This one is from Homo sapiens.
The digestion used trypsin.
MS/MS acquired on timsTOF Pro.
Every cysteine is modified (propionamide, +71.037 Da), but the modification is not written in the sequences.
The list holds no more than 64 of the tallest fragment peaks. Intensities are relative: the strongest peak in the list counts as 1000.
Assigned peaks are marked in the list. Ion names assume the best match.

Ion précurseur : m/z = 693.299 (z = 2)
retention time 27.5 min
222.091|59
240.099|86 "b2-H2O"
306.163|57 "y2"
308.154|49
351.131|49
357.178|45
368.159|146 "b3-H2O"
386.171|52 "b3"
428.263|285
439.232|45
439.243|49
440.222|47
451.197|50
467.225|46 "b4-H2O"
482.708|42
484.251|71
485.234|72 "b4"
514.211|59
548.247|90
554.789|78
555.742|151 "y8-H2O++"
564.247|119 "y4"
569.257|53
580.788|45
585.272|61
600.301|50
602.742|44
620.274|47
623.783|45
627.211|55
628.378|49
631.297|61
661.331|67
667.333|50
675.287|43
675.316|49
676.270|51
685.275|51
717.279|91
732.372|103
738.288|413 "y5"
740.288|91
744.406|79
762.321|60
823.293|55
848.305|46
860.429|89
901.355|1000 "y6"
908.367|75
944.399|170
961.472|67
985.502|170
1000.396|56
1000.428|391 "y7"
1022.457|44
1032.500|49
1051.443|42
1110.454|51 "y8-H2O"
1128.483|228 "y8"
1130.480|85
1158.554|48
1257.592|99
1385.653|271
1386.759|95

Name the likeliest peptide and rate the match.
EQQVYCEEMR
Confidence in the match: confident, 99%

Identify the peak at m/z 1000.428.
Peak at m/z 1000.428, assigned y7: the last 7 residues (VYCEEMR), charge 1+.